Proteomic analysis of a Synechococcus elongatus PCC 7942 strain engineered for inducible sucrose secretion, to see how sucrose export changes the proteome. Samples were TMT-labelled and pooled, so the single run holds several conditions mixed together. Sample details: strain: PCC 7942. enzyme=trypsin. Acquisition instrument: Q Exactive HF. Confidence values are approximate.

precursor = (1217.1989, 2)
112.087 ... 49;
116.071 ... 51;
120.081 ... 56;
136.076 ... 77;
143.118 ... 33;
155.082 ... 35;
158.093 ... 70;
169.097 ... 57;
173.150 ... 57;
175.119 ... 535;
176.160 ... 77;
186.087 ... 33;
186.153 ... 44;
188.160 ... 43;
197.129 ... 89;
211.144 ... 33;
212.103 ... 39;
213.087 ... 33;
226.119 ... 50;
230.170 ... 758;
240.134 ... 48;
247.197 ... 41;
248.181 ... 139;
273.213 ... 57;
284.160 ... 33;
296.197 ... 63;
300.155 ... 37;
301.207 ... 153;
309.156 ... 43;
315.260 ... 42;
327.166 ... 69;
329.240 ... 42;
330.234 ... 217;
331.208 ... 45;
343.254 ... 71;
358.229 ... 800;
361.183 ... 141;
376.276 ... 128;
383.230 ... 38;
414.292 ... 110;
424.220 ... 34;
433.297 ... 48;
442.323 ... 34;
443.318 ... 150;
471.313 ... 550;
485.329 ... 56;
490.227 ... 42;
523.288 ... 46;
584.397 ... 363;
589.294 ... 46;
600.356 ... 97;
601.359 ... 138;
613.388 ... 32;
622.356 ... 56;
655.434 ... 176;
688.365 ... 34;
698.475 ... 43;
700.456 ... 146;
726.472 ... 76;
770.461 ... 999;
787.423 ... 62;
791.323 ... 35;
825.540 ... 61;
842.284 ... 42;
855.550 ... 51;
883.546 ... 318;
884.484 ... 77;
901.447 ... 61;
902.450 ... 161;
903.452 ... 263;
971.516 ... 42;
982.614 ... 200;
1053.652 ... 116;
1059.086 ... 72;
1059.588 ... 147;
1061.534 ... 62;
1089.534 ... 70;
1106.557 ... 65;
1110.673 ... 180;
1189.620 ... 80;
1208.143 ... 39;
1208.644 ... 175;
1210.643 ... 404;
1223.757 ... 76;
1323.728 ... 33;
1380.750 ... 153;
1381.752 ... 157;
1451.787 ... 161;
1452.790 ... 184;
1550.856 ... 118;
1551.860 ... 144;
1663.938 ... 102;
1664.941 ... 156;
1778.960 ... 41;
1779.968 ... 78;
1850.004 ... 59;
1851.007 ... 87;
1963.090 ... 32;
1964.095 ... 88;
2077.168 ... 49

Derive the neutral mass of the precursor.
2432.383 Da, obtained as 2 × (m/z − 1.00728).

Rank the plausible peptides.
[+229.1629]-QILADIVAGIPAASPVVVEADR, probability 0.99

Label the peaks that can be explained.
y1 +R	175.119
y3 +AD	361.183
y4 +E	490.227
y5 +V	589.294
y6 +V	688.365
y8 +PV	884.484
y9 +S	971.516
y12 +PAA	1210.643
y13 +I	1323.728
y14 +G	1380.750
y15 +A	1451.787
y16 +V	1550.856
y17 +I	1663.938
y18 +D	1778.960
y19 +A	1850.004
y20 +L	1963.090
b1 +[+229.1629]-Q	358.229
b2 +I	471.313
b3 +L	584.397
b4 +A	655.434
b5 +D	770.461
b6 +I	883.546
b7 +V	982.614
b8 +A	1053.652
b9 +G	1110.673
b10 +I	1223.757
y1-NH3	158.093
a1	330.234
a2	443.318
a6	855.550
int PA	169.097
int PV	197.129
int IP	211.144
int PAA	240.134
int SPV	284.160
int PVV	296.197
int LAD	300.155
int PAAS	327.166
int SPVV	383.230
int PAASP	424.220
int PAASPV	523.288
imm R-NH3	112.087
whole tag	230.170
y14 13C	1381.752
y15 13C	1452.790
y16 13C	1551.860
y17 13C	1664.941
y18 13C	1779.968
y19 13C	1851.007

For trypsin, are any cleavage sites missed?
Zero.